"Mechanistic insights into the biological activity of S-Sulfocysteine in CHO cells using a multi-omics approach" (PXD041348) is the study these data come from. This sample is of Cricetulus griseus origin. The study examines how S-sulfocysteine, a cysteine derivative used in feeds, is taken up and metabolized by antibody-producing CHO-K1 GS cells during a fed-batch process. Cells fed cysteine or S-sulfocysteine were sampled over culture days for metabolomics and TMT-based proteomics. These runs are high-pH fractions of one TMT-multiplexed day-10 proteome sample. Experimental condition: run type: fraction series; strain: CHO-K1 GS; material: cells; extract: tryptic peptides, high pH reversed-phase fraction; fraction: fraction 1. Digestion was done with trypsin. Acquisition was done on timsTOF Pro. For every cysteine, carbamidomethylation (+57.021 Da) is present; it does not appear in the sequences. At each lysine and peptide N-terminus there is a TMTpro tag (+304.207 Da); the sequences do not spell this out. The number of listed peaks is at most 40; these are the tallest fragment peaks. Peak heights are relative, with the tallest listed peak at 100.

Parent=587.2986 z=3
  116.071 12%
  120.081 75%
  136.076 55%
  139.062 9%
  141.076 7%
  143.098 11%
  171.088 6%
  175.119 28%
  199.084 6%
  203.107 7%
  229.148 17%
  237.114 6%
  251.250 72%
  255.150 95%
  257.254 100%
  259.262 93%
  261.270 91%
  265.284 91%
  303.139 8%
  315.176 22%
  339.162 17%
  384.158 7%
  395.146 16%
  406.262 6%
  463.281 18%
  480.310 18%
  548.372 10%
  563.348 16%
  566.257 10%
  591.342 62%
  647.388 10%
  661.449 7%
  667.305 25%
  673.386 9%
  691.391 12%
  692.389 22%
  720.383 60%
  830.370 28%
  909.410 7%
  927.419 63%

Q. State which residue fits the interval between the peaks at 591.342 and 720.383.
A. Difference 129.041, in line with glutamate (E) (residue mass 129.043).

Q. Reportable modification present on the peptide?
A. No modification to report.

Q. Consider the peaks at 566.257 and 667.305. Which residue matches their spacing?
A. With a residue mass of 101.048, threonine (T) matches the gap of 101.048.

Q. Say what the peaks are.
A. 120.081 (imm. F); 927.419 (y7); 591.342 (b3); 720.383 (b4); 136.076 (imm. Y); 830.370 (y6); 175.119 (y1); 667.305 (y5); 692.389 (a4); 463.281 (b2); 563.348 (a3); 566.257 (y4); 909.410 (y7-H2O); 406.262 (b1)

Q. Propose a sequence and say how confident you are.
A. TGQEIPYTFEDR [almost certain]